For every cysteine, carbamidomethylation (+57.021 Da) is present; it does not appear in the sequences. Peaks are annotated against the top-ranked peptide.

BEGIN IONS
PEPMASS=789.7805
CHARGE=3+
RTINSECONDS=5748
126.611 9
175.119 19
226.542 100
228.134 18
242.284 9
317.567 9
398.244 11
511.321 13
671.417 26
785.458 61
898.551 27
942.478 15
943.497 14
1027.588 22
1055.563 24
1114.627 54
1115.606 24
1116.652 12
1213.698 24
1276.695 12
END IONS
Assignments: 175.119 y(1)+; 671.417 y(6)+; 785.458 y(7)+; 898.551 y(8)+; 1027.588 y(9)+; 1114.627 y(10)+; 1213.698 y(11)+; 398.244 b(4)+; 511.321 b(5)+; 942.478 b(10)+; 1055.563 b(11)+; 228.134 internal VQ
Possible identities:
1) VAVQLGTTGDLVVSEINGIQVVR (very strong, 99%)
Modifications: none
Elemental formula: C103H179N29O34
Theoretical neutral mass: 2366.3169 Da
Error: +1.2 ppm
From protein: Basic amino acid ABC transporter substrate-binding protein (CBS1_03555, A0ABX5QR36)

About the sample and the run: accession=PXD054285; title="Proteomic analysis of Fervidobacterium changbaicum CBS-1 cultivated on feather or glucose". Source organism: Fervidobacterium changbaicum. Sample details: strain: CBS-1; genome: CP026721. The protease used was trypsin. MS used: Orbitrap Exploris 480.